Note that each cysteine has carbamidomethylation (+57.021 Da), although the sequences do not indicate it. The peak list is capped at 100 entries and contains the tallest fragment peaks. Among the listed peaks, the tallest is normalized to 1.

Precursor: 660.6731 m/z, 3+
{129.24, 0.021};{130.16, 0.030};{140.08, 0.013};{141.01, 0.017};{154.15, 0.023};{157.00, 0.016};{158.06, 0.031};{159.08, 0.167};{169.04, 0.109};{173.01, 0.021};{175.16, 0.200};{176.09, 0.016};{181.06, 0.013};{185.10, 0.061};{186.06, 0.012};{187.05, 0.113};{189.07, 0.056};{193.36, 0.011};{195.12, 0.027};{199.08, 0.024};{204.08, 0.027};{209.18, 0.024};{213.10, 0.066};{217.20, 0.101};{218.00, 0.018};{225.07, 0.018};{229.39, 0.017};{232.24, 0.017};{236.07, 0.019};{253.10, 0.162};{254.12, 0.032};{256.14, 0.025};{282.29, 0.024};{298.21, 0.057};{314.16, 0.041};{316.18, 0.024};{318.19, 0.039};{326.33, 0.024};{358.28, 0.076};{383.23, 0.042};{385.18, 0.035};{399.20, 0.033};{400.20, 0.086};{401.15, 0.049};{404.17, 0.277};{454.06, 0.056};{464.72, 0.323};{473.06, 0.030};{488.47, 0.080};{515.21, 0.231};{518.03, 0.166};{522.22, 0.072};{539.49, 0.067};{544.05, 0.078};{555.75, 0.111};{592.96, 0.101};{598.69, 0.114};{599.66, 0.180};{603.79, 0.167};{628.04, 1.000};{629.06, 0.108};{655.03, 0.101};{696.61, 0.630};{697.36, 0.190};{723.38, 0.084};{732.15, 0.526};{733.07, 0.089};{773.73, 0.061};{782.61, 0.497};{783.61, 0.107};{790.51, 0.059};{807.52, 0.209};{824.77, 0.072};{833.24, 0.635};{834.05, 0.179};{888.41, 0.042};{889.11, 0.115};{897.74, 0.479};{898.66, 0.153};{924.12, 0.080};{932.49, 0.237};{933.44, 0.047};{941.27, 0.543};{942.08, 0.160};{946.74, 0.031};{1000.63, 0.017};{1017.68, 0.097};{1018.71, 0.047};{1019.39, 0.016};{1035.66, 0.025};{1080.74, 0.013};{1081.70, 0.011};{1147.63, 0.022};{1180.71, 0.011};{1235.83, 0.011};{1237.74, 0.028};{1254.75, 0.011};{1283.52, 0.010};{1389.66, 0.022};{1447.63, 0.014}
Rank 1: VSETTAHGYPIREHINR
Probability: 0.99
Share of listed intensity explained: 59%
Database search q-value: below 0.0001
Protein: Type 1 encapsulin shell protein (MSMEG_5830, A0R4H0)
Protein positions: 181-197
Order taken from the database: Y9-N16
Annotation: 628.04 = y10^2, 833.24 = y14^2, 696.61 = y11^2, 941.27 = y16^2, 732.15 = y12^2, 782.61 = y13^2, 897.74 = y15^2, 464.72 = y11^3 or b9-H2O^2, 807.52 = y6-NH3, 175.16 = y1, 599.66 = y9^2, 159.08 = a2, 518.03 = y8^2 or b5, 187.05 = b2, 555.75 = y14^3, 169.04 = b2-H2O, 655.03 = parent-H2O^3, 400.20 = y9^3 or b4-NH3, 723.38 = y12-NH3^2 or y12-H2O^2, 298.21 = b3-H2O, 383.23 = b8-H2O^2, 888.41 = y15-H2O^2, 385.18 = y3-NH3, 399.20 = b4-H2O, 158.06 = y1-NH3, 316.18 = b3

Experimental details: The sample was taken from Mycolicibacterium smegmatis. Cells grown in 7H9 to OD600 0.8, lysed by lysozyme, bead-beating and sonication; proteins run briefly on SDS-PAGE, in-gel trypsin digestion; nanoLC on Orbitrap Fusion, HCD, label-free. Sample conditions: material: whole cells; medium: Middlebrook 7H9; time: mid-exponential phase (OD600 0.8); genotype: wild type. Proteolysis: trypsin. Acquired on Orbitrap Fusion. Expect fragment mass errors of up to 0.5 m/z.